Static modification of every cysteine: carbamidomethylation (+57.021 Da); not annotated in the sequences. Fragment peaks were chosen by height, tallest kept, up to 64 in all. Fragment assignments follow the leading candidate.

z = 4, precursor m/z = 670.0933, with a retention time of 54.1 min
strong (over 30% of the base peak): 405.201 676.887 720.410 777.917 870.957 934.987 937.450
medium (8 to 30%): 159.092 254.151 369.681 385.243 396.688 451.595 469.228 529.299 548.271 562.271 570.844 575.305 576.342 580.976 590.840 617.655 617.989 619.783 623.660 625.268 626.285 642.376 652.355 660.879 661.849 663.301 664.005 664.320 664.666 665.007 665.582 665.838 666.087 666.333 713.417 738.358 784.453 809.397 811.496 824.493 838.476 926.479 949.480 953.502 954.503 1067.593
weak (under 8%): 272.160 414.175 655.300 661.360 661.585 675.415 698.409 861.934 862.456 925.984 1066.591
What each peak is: y9^2+ at 570.844, y11^2+ at 676.887, y11^3+ at 451.595, y12^2+ at 720.410, y13^2+ at 777.917, y14^2+ at 870.957, y14^3+ at 580.976, y15^2+ at 934.987, y15^3+ at 623.660, b3 at 414.175, b5 at 625.268, b6 at 738.358, b6^2+ at 369.681, b7 at 809.397, b7^2+ at 405.201, b8 at 937.450, b8^2+ at 469.228, b9^2+ at 562.271, b10^2+ at 619.783, b11^2+ at 663.301, y14-17^2+ at 862.456, y15-18^2+ at 925.984, y15-17^2+ at 926.479, b7-17^2+ at 396.688, prec-18^4+ at 665.582, prec-17^4+ at 665.838, imm(W) at 159.092, prec-17^4+ isotope at 666.087, prec-17^4+ 2nd isotope at 666.333
Interpretation: EHFPNLAQWDSPDPLRPLEFLR
Match confidence: 90%
Calculated monoisotopic mass: 2676.3449 Da; Mass error: -0.3 ppm; Order not shown by the fragments: E1-F3, P4-N5, P12-D13, P14-R22

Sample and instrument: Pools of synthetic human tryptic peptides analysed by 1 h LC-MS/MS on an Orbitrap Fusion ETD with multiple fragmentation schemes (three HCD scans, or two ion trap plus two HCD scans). Fragmentation used: HCD. The peptides are synthetic standards.